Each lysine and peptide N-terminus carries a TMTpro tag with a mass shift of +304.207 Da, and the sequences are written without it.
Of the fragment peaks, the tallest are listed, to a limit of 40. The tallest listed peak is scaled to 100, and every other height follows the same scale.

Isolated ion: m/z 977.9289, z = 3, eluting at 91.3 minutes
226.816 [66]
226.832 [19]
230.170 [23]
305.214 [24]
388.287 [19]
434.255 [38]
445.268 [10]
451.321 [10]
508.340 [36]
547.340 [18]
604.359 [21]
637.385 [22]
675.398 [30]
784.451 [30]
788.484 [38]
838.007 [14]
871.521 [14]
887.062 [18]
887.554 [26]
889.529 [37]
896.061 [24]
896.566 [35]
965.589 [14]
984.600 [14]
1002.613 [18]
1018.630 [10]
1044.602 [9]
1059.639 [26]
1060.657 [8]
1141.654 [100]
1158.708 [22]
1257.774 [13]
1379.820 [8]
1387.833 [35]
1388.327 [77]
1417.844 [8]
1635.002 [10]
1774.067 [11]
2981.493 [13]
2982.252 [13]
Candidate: ELGALTIGVVTKPFLFEGK
Confidence: very high, 99%
Runners-up: nothing close
Modified residues: only the fixed ones | Formula: C120[13C]21H230N24[15N]6O35 | Calculated monoisotopic mass: 2930.7667 Da | Precursor error: -0.6 ppm | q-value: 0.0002 | Protein match: Cell division protein FtsZ (ftsZ, Q6MIG9) | Species: Bdellovibrio bacteriovorus | Observed mass: 2930.765 Da | Order not shown by the fragments: T11-K12, F14-L15
Identified fragments:
- 305.214: intact tag
- 434.255: b(1)
- 451.321: y(1)
- 508.340: y(2)
- 547.340: b(2)
- 604.359: b(3)
- 637.385: y(3)
- 675.398: b(4)
- 784.451: y(4)
- 788.484: b(5)
- 838.007: y(9)++
- 871.521: b(6)-H2O
- 887.062: b(12)-H2O++
- 889.529: b(6)
- 896.061: b(12)++
- 896.566: b(12)++ 13C
- 965.589: y(12)++
- 984.600: b(7)-H2O
- 1002.613: b(7)
- 1044.602: y(6)
- 1059.639: b(8)
- 1141.654: y(7)
- 1158.708: b(9)
- 1257.774: b(10)
- 1774.067: y(10)

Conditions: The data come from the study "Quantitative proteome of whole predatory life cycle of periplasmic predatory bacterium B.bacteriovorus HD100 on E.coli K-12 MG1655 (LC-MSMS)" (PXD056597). Species sampled: Bdellovibrio bacteriovorus HD100. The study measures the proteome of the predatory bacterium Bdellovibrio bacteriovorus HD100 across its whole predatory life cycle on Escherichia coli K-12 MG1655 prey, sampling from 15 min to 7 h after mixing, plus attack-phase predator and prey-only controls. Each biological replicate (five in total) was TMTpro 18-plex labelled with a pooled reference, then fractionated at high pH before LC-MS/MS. Protein cleavage by trypsin. Which instrument? Orbitrap Fusion Lumos.